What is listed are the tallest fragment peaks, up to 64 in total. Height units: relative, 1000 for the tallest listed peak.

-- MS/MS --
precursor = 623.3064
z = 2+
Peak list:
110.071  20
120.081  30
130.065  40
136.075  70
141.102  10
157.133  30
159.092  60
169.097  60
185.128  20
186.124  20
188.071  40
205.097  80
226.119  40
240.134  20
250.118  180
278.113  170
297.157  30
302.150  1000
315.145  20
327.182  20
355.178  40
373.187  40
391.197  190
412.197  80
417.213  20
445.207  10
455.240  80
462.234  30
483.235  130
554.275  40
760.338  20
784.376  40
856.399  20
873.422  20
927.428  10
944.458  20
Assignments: 205.10 = y1 +W, 302.15 = y2 +P, 373.19 = y3 +A, 784.38 = y7, 278.11 = b2 +NY, 391.20 = b3 +L, 462.23 = b4 +A, 873.42 = b8, 944.46 = b9 +A, 355.18 = y3-H2O, 412.20 = y4-H2O, 445.21 = b4-NH3, 856.40 = b8-NH3, 927.43 = b9-NH3, 250.12 = a2, 141.10 = int AP-CO, 157.13 = int LA-CO, 169.10 = int AP, 185.13 = int LA, 226.12 = int GAP, 240.13 = int APA, 315.15 = int AWG, 483.24 = int PAWGA, 136.08 = Imm-Y, 159.09 = Imm-W
Likeliest peptide: NYLAPAWGAPW [confident]
Mass error: +0.3 ppm | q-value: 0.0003 | Protein: BTB/POZ domain-containing protein 17 (Btbd17, Q9DB72) | Position in protein: 315-325 | Protein's organism: Mus musculus | Neutral mass: 1244.598 Da | Peptide ends: one end was not made by the enzyme | Stretches of unproven order: N1-Y2, P5-G8

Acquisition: Species of origin: Mus musculus. The protease here was trypsin. Source instrument: Q Exactive.